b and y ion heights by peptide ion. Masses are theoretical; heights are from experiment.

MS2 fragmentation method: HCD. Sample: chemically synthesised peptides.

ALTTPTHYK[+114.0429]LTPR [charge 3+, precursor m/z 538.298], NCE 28
185.128 22 b2
272.172 4 y2
286.176 4 b3
373.219 4 y3
446.256 3 y6^2+
486.303 3 y4
514.785 9 y7^2+
565.309 4 y8^2+
613.836 94 y9^2+
664.359 33 y10^2+
714.883 100 y11^2+
719.888 4 b12^2+
728.441 4 y5
771.425 4 y12^2+
891.505 8 y6
1028.564 3 y7
1129.611 1 y8
1226.664 4 y9

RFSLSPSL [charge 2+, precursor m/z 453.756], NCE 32
132.102 21 y1
219.134 8 y2
296.166 2 b5^2+
304.177 2 b2
316.187 27 y3
391.209 6 b3
403.219 2 y4
504.293 20 b4
591.325 100 b5
688.378 1 b6
775.410 23 b7

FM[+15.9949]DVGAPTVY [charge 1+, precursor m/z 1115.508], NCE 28
182.081 1 y1
281.150 10 y2
295.111 8 b2
382.197 3 y3
410.138 23 b3
479.250 100 y4
509.206 12 b4
550.287 9 y5
566.228 6 b5
607.309 3 y6
637.265 51 b6
706.377 3 y7
734.318 2 b7
821.404 1 y8
835.365 8 b8
934.434 12 b9

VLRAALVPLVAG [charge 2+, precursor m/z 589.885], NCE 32
147.076 10 y2
213.160 2 b2
246.145 7 y3
362.247 7 b7^2+
410.774 41 b8^2+
456.282 8 y5
467.316 6 b9^2+
511.335 2 b5
516.850 2 b10^2+
624.419 15 b6
723.488 100 b7
820.540 2 b8
933.624 83 b9
1032.693 10 b10

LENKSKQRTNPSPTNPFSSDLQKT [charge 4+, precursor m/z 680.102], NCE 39
120.066 32 y1
243.134 35 b2
248.160 48 y2
357.177 25 b3
461.916 10 b12^3+
485.272 12 b4
489.303 10 y4
511.761 16 y9^2+
572.304 23 b5
600.328 44 b10^2+
604.330 16 y5
648.855 18 b11^2+
691.362 18 y6
692.371 87 b12^2+
740.897 9 b13^2+
778.394 58 y7
791.421 17 b14^2+
848.442 100 b15^2+
925.463 17 y8
1009.500 8 y18^2+
1022.515 17 y9
1199.649 15 b10

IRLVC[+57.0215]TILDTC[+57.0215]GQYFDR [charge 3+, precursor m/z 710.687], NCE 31
175.119 33 y1
290.146 11 y2
321.691 5 b5^2+
372.215 17 b6^2+
428.757 7 b7^2+
437.214 25 y3
473.198 11 y7^2+
482.345 17 b4
523.722 3 y8^2+
542.813 2 b9^2+
593.337 14 b10^2+
600.278 51 y4
642.376 21 b5
701.863 9 b12^2+
728.336 15 y5
743.423 96 b6
785.358 100 y6
856.507 94 b7
945.388 61 y7
969.591 38 b8
1046.436 51 y8
1084.618 40 b9
1161.463 69 y9
1185.666 11 b10
1274.547 35 y10

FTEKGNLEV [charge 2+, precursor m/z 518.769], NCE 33
118.086 88 y1
247.129 8 y2
249.123 35 b2
339.166 7 b6^2+
378.166 5 b3
395.708 3 b7^2+
460.230 3 b8^2+
506.261 10 b4
563.282 8 b5
659.372 11 y6
677.325 100 b6
788.415 25 y7
790.409 92 b7
889.463 22 y8
919.452 28 b8